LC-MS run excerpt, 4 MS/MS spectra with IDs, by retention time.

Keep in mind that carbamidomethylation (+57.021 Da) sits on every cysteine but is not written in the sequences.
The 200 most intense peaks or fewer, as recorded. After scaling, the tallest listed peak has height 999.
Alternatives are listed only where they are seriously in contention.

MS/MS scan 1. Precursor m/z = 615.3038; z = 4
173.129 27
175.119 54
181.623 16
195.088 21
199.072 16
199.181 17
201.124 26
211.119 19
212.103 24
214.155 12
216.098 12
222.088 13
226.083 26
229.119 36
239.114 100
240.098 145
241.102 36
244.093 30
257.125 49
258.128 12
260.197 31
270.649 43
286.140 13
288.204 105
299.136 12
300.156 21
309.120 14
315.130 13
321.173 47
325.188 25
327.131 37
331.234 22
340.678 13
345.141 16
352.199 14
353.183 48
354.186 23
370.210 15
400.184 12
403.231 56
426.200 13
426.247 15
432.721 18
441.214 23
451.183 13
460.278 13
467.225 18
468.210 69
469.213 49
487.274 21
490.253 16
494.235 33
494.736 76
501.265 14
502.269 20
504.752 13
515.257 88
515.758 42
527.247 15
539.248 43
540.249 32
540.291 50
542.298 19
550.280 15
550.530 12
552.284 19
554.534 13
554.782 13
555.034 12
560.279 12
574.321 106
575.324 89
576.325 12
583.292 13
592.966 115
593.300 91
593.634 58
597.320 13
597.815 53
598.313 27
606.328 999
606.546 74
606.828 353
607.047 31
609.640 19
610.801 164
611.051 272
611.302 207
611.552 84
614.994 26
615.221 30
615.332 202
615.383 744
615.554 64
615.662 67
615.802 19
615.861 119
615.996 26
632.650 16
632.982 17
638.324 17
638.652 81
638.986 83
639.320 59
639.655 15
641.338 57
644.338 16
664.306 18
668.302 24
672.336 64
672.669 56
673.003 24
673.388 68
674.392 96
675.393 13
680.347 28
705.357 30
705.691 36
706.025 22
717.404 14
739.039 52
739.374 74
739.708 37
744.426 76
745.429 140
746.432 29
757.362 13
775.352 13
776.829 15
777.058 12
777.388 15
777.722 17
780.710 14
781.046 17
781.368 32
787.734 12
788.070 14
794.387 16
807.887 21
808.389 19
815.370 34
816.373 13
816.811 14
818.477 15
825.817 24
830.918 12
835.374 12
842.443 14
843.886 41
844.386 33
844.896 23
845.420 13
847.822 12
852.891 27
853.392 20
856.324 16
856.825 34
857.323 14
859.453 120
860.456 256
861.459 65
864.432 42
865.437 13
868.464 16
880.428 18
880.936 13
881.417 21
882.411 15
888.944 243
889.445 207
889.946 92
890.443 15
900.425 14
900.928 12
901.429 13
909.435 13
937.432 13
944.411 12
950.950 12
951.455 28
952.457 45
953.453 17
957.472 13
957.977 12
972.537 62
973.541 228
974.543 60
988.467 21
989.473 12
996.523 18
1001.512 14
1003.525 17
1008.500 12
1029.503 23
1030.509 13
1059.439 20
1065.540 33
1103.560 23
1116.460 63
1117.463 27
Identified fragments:
175.119  y1
403.231  y3
540.291  y4
270.649  y4(2+)
641.338  y5
321.173  y5(2+)
868.464  y8
996.523  y9
888.944  y15(2+)
592.966  y15(3+)
957.472  y16(2+)
638.652  y16(3+)
672.336  y17(3+)
705.357  y18(3+)
739.039  y19(3+)
554.534  y19(4+)
777.058  y20(3+)
244.093  b2
345.141  b3
852.891  b15(2+)
909.435  b16(2+)
490.253  y9-NH3(2+)
880.428  y15-NH3(2+)
226.083  b2-H2O
327.131  b3-H2O
426.200  b4-H2O
527.247  b5-H2O
664.306  b6-H2O
815.370  b14-H2O(2+)
843.886  b15-H2O(2+)
900.425  b16-H2O(2+)
950.950  b17-H2O(2+)
216.098  a2
610.801  precursor-H2O(4+)
611.051  precursor-NH3(4+)
352.199  ITH internal
467.225  THLD internal
781.368  PERPWD internal
554.782  y19(4+) 13C
555.034  y19(4+) 13C2
593.300  y15(3+) 13C
593.634  y15(3+) 13C2
611.302  precursor-NH3(4+) 13C
611.552  precursor-NH3(4+) 13C2
638.986  y16(3+) 13C
639.320  y16(3+) 13C2
639.655  y16(3+) 13C3
672.669  y17(3+) 13C
673.003  y17(3+) 13C2
705.691  y18(3+) 13C
706.025  y18(3+) 13C2
739.374  y19(3+) 13C
739.708  y19(3+) 13C2
777.388  y20(3+) 13C
777.722  y20(3+) 13C2
844.386  b15-H2O(2+) 13C
853.392  b15(2+) 13C
880.936  y15-NH3(2+) 13C
889.445  y15(2+) 13C
889.946  y15(2+) 13C2
890.443  y15(2+) 13C3
900.928  b16-H2O(2+) 13C
901.429  b16-H2O(2+) 13C2
957.977  y16(2+) 13C
Match: ENTVTHPERPWDQGGITHLDR (confidence 0.99)
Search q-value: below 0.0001
Apparently also in the isolation window: QQLDAVNEAIK, charge 2, m/z 614.83; its peaks: b2 257.125, y2 260.197, y3 331.234, b3 370.210, y4 460.278, y5 574.321, y6 673.388, y7 744.426, y8 859.453, y9 972.537

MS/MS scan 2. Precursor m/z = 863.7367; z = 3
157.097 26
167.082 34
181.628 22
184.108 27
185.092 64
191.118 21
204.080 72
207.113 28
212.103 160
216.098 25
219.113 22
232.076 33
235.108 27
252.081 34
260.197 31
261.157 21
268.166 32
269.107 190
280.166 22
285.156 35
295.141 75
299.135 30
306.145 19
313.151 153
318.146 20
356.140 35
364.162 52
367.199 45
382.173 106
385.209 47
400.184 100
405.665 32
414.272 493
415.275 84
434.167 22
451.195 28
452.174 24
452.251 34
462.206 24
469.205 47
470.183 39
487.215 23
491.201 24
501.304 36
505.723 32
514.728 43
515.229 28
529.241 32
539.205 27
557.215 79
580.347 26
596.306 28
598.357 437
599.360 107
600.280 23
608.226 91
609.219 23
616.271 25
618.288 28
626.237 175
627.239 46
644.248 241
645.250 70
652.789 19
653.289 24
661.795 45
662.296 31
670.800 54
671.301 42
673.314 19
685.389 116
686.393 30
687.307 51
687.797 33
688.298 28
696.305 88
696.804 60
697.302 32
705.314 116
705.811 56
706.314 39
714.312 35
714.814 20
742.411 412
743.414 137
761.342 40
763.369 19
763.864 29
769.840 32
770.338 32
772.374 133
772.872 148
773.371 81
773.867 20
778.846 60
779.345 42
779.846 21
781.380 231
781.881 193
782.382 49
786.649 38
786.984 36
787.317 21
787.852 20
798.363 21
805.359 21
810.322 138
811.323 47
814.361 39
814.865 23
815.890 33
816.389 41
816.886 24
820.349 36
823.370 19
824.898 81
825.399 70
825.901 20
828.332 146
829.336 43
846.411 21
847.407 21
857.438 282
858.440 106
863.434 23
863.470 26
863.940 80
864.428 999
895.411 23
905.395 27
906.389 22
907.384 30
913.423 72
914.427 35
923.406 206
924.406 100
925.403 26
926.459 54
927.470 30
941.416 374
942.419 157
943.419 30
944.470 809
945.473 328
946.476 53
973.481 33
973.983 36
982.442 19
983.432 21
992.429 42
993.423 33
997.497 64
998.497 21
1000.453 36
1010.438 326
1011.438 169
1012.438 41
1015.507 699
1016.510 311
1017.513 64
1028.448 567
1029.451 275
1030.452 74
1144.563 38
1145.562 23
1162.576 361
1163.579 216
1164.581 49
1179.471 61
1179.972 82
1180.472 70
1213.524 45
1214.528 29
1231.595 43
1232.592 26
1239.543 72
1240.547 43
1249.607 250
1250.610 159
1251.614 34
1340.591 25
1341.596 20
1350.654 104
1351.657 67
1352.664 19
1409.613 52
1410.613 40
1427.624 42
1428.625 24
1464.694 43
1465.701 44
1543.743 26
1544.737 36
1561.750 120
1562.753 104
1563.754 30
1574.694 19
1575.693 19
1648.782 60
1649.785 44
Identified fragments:
260.197  y2
414.272  y4
501.304  y5
598.357  y6
685.389  y7
742.411  y8
857.438  y9
944.470  y10
1015.507  y11
1162.576  y12
1249.607  y13
1350.654  y14
1464.694  y15
1561.750  y16
781.380  y16(2+)
1648.782  y17
824.898  y17(2+)
973.481  y20(2+)
269.107  b2
356.140  b3
470.183  b4
557.215  b5
644.248  b6
828.332  b8
941.416  b9
1028.448  b10
514.728  b10(2+)
1239.543  b12
1340.591  b13
670.800  b13(2+)
1427.624  b14
714.312  b14(2+)
1574.694  b15
787.852  b15(2+)
823.370  b16(2+)
580.347  y6-H2O
926.459  y10-H2O
997.497  y11-H2O
1144.563  y12-H2O
1231.595  y13-H2O
1543.743  y16-H2O
1544.737  y16-NH3
772.374  y16-H2O(2+)
772.872  y16-NH3(2+)
815.890  y17-H2O(2+)
816.389  y17-NH3(2+)
452.174  b4-H2O
539.205  b5-H2O
626.237  b6-H2O
810.322  b8-H2O
405.665  b8-H2O(2+)
923.406  b9-H2O
462.206  b9-H2O(2+)
1010.438  b10-H2O
505.723  b10-H2O(2+)
661.795  b13-H2O(2+)
1409.613  b14-H2O
705.314  b14-H2O(2+)
778.846  b15-H2O(2+)
814.361  b16-H2O(2+)
1213.524  b25-NH3(2+)
913.423  a9
1000.453  a10
157.097  SP-CO internal
167.082  SP-H2O internal
184.108  PN-CO internal
185.092  SP internal
191.118  FA-CO internal
207.113  SF-CO internal
212.103  PN internal
216.098  NT internal
219.113  FA internal
235.108  SF internal
268.166  PGI internal
295.141  PNT-H2O internal
299.135  SPN internal
306.145  SFA internal
313.151  PNT internal
385.209  SPSI internal
400.184  SPNT internal
452.251  PSPGI internal
596.306  PSISPN internal
618.288  PNTSFA internal
415.275  y4 13C
515.229  b10(2+) 13C
599.360  y6 13C
627.239  b6-H2O 13C
645.250  b6 13C
662.296  b13-H2O(2+) 13C
671.301  b13(2+) 13C
686.393  y7 13C
705.811  b14-H2O(2+) 13C
706.314  b14-H2O(2+) 13C2
714.814  b14(2+) 13C
743.414  y8 13C
773.371  y16-NH3(2+) 13C
773.867  y16-NH3(2+) 13C2
779.345  b15-H2O(2+) 13C
779.846  b15-H2O(2+) 13C2
781.881  y16(2+) 13C
782.382  y16(2+) 13C2
811.323  b8-H2O 13C
814.865  b16-H2O(2+) 13C
816.886  y17-NH3(2+) 13C
825.399  y17(2+) 13C
825.901  y17(2+) 13C2
829.336  b8 13C
858.440  y9 13C
914.427  a9 13C
924.406  b9-H2O 13C
925.403  b9-H2O 13C2
927.470  y10-H2O 13C
942.419  b9 13C
943.419  b9 13C2
945.473  y10 13C
946.476  y10 13C2
973.983  y20(2+) 13C
998.497  y11-H2O 13C
1011.438  b10-H2O 13C
1012.438  b10-H2O 13C2
1016.510  y11 13C
1017.513  y11 13C2
1029.451  b10 13C
1030.452  b10 13C2
1145.562  y12-H2O 13C
1163.579  y12 13C
1164.581  y12 13C2
1232.592  y13-H2O 13C
1240.547  b12 13C
1250.610  y13 13C
1251.614  y13 13C2
1341.596  b13 13C
1351.657  y14 13C
1352.664  y14 13C2
1410.613  b14-H2O 13C
1428.625  b14 13C
1465.701  y15 13C
1562.753  y16 13C
1563.754  y16 13C2
1575.693  b15 13C
1649.785  y17 13C
Match: MHSNSSPSISPNTSFASDGSPSPGIK (confidence 0.99)
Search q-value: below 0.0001

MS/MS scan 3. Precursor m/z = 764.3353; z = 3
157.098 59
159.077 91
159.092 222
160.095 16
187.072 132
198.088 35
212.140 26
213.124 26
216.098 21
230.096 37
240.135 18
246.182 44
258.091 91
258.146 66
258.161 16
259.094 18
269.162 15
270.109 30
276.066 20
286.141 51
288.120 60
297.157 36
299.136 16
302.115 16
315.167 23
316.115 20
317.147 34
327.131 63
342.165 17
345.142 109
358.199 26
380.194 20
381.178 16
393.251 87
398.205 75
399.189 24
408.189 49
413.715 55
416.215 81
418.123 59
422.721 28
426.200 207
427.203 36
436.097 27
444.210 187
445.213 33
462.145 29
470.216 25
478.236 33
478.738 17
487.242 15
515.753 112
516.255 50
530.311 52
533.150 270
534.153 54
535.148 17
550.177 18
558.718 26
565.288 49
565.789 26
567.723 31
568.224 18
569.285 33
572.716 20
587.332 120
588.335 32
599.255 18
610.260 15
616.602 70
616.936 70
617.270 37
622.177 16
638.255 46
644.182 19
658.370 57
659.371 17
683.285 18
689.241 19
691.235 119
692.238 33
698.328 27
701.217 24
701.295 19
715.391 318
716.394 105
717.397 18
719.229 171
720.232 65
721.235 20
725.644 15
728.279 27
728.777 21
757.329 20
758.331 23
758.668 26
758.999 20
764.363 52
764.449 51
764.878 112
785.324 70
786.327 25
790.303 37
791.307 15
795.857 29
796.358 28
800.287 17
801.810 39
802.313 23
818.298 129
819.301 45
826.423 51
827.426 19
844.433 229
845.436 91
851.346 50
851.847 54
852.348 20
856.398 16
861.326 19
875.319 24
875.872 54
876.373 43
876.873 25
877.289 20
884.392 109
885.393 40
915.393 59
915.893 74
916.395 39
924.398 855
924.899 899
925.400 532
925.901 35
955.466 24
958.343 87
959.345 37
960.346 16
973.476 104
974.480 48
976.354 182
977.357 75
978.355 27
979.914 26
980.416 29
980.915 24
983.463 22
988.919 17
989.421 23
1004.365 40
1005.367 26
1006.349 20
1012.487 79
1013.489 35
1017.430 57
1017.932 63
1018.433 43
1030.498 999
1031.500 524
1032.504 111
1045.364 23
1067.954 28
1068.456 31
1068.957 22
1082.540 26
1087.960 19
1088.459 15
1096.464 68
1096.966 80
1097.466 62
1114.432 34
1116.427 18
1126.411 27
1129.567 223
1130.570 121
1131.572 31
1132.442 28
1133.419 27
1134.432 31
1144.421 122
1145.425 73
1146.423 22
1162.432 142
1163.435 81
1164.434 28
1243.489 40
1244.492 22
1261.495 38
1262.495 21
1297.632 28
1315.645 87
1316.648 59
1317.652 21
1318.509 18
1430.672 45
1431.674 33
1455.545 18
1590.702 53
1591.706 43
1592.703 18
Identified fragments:
246.182  y2
393.251  y3
530.311  y4
587.332  y5
658.370  y6
715.391  y7
358.199  y7(2+)
844.433  y8
422.721  y8(2+)
973.476  y9
487.242  y9(2+)
1030.498  y10
515.753  y10(2+)
1129.567  y11
565.288  y11(2+)
1315.645  y12
1430.672  y13
1590.702  y14
795.857  y14(2+)
875.872  y15(2+)
924.398  y16(2+)
988.919  y17(2+)
1017.430  y18(2+)
1067.954  y19(2+)
1096.464  y20(2+)
157.098  b2
258.146  b3
315.167  b4
444.210  b5
701.295  b7
861.326  b8
976.354  b9
1162.432  b10
1261.495  b11
826.423  y8-H2O
413.715  y8-H2O(2+)
955.466  y9-H2O
478.236  y9-H2O(2+)
1012.487  y10-H2O
1297.632  y12-H2O
915.393  y16-H2O(2+)
915.893  y16-NH3(2+)
979.914  y17-H2O(2+)
1087.960  y20-NH3(2+)
240.135  b3-H2O
297.157  b4-H2O
426.200  b5-H2O
683.285  b7-H2O
958.343  b9-H2O
1144.421  b10-H2O
1243.489  b11-H2O
416.215  a5
1134.432  a10
758.331  precursor-H2O(3+)
159.077  GT internal
187.072  GE internal
198.088  GTG-H2O internal
216.098  GTG internal
230.096  PC-CO internal
258.091  PC internal
259.094  EE internal
270.109  TGE-H2O internal
276.066  CD internal
286.141  VGE internal
288.120  TGE internal
302.115  DW internal
316.115  GEE internal
345.142  GTGE internal
418.123  PCC internal
436.097  CCD internal
462.145  CDW internal
533.150  PCCD internal
622.177  CCDW internal
719.229  PCCDW internal
818.298  PCCDWV internal
159.092  Imm-W
160.095  Imm-W 13C
427.203  b5-H2O 13C
445.213  b5 13C
478.738  y9-H2O(2+) 13C
516.255  y10(2+) 13C
534.153  PCCD internal 13C
565.789  y11(2+) 13C
588.335  y5 13C
659.371  y6 13C
716.394  y7 13C
717.397  y7 13C2
720.232  PCCDW internal 13C
721.235  PCCDW internal 13C2
758.668  precursor-H2O(3+) 13C
758.999  precursor-H2O(3+) 13C2
796.358  y14(2+) 13C
819.301  PCCDWV internal 13C
827.426  y8-H2O 13C
845.436  y8 13C
876.373  y15(2+) 13C
876.873  y15(2+) 13C2
916.395  y16-NH3(2+) 13C
924.899  y16(2+) 13C
925.400  y16(2+) 13C2
925.901  y16(2+) 13C3
959.345  b9-H2O 13C
960.346  b9-H2O 13C2
974.480  y9 13C
977.357  b9 13C
978.355  b9 13C2
980.416  y17-H2O(2+) 13C
980.915  y17-H2O(2+) 13C2
989.421  y17(2+) 13C
1013.489  y10-H2O 13C
1017.932  y18(2+) 13C
1018.433  y18(2+) 13C2
1031.500  y10 13C
1032.504  y10 13C2
1068.456  y19(2+) 13C
1068.957  y19(2+) 13C2
1088.459  y20-NH3(2+) 13C
1096.966  y20(2+) 13C
1097.466  y20(2+) 13C2
1130.570  y11 13C
1131.572  y11 13C2
1145.425  b10-H2O 13C
1146.423  b10-H2O 13C2
1163.435  b10 13C
1164.434  b10 13C2
1244.492  b11-H2O 13C
1262.495  b11 13C
1316.648  y12 13C
1317.652  y12 13C2
1431.674  y13 13C
1591.706  y14 13C
1592.703  y14 13C2
Match: VGTGEPCCDWVGEEGAGHFVK (confidence 0.99)
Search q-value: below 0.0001

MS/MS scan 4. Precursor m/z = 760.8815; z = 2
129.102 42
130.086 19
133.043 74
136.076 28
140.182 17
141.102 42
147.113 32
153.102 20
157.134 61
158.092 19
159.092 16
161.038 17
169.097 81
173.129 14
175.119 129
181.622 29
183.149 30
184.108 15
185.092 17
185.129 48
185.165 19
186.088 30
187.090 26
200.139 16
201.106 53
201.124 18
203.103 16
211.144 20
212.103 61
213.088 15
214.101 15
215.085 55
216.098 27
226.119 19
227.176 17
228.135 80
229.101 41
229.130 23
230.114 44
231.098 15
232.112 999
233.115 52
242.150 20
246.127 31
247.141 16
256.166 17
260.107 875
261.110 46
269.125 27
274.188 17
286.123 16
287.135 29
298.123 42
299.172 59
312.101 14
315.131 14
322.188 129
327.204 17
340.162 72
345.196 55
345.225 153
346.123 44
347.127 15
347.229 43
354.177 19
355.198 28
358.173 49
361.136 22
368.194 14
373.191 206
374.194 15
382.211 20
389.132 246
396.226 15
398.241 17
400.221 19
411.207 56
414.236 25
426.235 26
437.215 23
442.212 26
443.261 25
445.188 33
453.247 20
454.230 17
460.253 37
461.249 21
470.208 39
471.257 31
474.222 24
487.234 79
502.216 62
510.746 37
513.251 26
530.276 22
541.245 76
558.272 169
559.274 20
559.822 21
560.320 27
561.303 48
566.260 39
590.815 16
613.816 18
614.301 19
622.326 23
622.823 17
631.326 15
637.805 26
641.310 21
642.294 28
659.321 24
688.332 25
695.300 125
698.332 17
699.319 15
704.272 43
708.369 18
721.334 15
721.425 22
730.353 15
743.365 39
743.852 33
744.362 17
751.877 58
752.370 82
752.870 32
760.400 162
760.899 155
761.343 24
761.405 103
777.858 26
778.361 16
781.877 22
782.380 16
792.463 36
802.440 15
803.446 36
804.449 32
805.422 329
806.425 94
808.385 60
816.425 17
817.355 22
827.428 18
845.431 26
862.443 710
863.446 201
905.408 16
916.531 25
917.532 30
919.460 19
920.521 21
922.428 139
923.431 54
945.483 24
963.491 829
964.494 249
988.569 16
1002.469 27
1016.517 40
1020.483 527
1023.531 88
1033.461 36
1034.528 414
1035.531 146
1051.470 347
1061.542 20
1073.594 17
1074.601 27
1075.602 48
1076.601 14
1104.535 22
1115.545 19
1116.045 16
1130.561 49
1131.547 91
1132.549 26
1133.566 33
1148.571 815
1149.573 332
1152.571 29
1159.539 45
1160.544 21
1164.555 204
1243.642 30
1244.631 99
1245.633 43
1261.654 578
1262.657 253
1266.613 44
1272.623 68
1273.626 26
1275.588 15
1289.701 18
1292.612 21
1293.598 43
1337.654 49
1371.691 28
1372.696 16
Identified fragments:
175.119  y1
274.188  y2
345.225  y3
460.253  y4
561.303  y5
708.369  y6
805.422  y7
862.443  y8
963.491  y9
1034.528  y10
1148.571  y11
1261.654  y12
631.326  y12(2+)
260.107  b2
373.191  b3
487.234  b4
558.272  b5
659.321  b6
158.092  y1-NH3
945.483  y9-H2O
1016.517  y10-H2O
1130.561  y11-H2O
1131.547  y11-NH3
1243.642  y12-H2O
1244.631  y12-NH3
622.326  y12-H2O(2+)
470.208  b4-NH3
541.245  b5-NH3
641.310  b6-H2O
642.294  b6-NH3
698.332  b7-H2O
699.319  b7-NH3
133.043  a1
232.112  a2
345.196  a3
530.276  a5
751.877  precursor-H2O(2+)
752.370  precursor-NH3(2+)
186.088  NA internal
200.139  IN-CO internal
228.135  IN internal
269.125  NAT-H2O internal
287.135  NAT internal
299.172  INA internal
327.204  VIN internal
398.241  VINA internal
400.221  INAT internal
233.115  a2 13C
261.110  b2 13C
374.194  b3 13C
559.274  b5 13C
622.823  y12-H2O(2+) 13C
752.870  precursor-NH3(2+) 13C
806.425  y7 13C
863.446  y8 13C
964.494  y9 13C
1035.531  y10 13C
1132.549  y11-NH3 13C
1149.573  y11 13C
1245.633  y12-NH3 13C
1262.657  y12 13C
Match: CVINATGPFTDAVR (confidence 0.99)
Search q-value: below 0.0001
Apparently also in the isolation window: AGTQIENIEEDFR, charge 2, m/z 761.37; its peaks: b3 230.114, y2 322.188, b4 358.173, y3 437.215, b5 471.257, y4 566.260, y5 695.300, y6 808.385, b8 827.428, y7 922.428, y8 1051.470, y9 1164.555, y10 1292.612

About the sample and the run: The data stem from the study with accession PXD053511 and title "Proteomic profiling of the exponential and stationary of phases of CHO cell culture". Origin (species): Cricetulus griseus. Conditions of this sample: strain: CHO-K1GS (non-antibody producing); material: cell pellet; medium: CD FortiCHO with 4 mM L-glutamine; treatment: cycloheximide before harvest; dose: 100 µg/ml for 5 min; time: 96 h (exponential phase). Protease used: trypsin. Instrument and fragmentation method: Orbitrap Eclipse, HCD.